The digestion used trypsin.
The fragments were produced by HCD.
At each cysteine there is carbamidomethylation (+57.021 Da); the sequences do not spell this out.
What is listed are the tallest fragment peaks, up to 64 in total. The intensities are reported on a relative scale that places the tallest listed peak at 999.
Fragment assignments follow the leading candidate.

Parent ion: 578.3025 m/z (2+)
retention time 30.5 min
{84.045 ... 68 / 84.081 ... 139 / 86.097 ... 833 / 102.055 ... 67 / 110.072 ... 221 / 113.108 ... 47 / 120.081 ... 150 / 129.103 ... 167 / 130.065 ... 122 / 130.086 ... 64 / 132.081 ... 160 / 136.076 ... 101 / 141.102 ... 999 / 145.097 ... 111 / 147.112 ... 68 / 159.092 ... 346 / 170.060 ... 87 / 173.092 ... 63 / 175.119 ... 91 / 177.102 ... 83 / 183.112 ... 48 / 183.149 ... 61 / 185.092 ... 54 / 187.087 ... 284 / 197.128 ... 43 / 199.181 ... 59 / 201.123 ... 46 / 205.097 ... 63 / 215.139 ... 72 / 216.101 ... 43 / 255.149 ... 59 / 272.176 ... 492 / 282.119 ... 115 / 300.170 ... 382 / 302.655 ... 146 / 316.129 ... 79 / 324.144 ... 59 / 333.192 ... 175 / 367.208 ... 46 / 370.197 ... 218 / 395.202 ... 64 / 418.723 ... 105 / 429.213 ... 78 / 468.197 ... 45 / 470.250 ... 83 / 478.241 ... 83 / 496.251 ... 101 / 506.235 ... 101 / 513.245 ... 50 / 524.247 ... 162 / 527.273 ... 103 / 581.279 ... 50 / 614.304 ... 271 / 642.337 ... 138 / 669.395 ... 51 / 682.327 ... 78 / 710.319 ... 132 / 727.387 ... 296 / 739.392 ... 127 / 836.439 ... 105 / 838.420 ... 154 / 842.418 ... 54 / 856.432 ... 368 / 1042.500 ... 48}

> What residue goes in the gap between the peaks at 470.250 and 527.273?
They sit 57.023 apart, and that matches glycine (G) (residue mass 57.021).

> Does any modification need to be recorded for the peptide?
No modifications to list.

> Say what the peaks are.
m/z 147.11: y1
m/z 333.19: y2
m/z 470.25: y3
m/z 527.27: y4
m/z 614.30: y5
m/z 727.39: y6
m/z 856.43: y7
m/z 1042.50: y8
m/z 300.17: b2
m/z 429.21: b3
m/z 129.10: y1-18
m/z 130.09: y1-17
m/z 838.42: y7-18
m/z 513.25: y8-17^2
m/z 272.18: a2
m/z 183.11: internal IS-18
m/z 201.12: internal IS
m/z 282.12: internal SGH
m/z 316.13: internal WE
m/z 324.14: internal HW
m/z 395.20: internal ISGH
m/z 468.20: internal SGHW
m/z 84.05: Imm-E-18
m/z 84.08: Imm-K-17
m/z 86.10: Imm-L/I
m/z 102.06: Imm-E
m/z 110.07: Imm-H
m/z 159.09: Imm-W

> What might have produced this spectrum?
1. LWEISGHWK [0.99]

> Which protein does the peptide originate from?
threonine--tRNA ligase (EmuJ_000375800, A0A068Y0I8), residues 371 to 379.

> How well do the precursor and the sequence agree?
Expected m/z 578.3009; deviation +2.7 ppm.